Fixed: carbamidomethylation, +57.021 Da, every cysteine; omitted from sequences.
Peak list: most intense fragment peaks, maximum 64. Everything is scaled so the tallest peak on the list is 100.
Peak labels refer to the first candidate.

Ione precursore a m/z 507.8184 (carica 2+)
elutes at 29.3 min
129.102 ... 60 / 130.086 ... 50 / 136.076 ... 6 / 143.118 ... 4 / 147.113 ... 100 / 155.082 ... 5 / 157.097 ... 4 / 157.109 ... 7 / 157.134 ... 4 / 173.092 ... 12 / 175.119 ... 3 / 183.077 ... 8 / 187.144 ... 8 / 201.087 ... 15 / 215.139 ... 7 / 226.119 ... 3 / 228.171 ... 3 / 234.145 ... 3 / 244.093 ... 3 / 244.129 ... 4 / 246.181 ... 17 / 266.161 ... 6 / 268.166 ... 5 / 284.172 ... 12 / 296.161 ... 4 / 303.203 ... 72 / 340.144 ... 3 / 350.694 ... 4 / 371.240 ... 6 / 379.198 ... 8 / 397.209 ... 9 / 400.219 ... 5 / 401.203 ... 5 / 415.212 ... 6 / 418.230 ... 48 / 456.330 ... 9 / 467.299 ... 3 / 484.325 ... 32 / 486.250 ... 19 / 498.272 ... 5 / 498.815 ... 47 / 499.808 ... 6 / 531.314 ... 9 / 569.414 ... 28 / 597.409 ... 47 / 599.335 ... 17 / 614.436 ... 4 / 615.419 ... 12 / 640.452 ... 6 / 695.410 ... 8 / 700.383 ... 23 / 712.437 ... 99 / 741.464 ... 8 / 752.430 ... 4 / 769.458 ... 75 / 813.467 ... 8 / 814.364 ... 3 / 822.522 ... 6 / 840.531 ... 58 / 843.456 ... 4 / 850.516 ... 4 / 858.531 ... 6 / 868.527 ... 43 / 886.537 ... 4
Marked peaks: 147.113 [y1]; 246.181 [y2]; 303.203 [y3]; 418.230 [y4]; 531.314 [y5]; 266.161 [y5^2]; 858.531 [y8]; 371.240 [b3]; 484.325 [b4]; 597.409 [b5]; 712.437 [b6]; 769.458 [b7]; 868.527 [b8]; 129.102 [y1-H2O]; 130.086 [y1-NH3]; 228.171 [y2-H2O]; 400.219 [y4-H2O]; 401.203 [y4-NH3]; 467.299 [b4-NH3]; 695.410 [b6-NH3]; 752.430 [b7-NH3]; 850.516 [b8-H2O]; 456.330 [a4]; 569.414 [a5]; 741.464 [a7]; 840.531 [a8]; 498.815 [prec-H2O^2]; 157.097 [internal GV]; 187.144 [internal TL-CO]; 215.139 [internal TL]
First choice: RTLIIN(deam)GVK [0.99]
Modified residues: deamidation on N6
Monoisotopic mass: 1013.6233 Da
Precursor mass error: -1.1 ppm
Explained intensity: 78%
Bonds covered: 7 of 8
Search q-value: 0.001
From protein: Aldehyde oxidoreductase (SMUL_2101, A0AA86AMD8)
Organism: Sulfurospirillum multivorans
Neutral mass: 1013.622 Da

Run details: Species in the dataset: Sulfurospirillum multivorans and Sulfurospirillum cavolei NBRC 109482. The digest was prepared with trypsin. For these measurements the instrument was Orbitrap Fusion and fragmentation was done by HCD.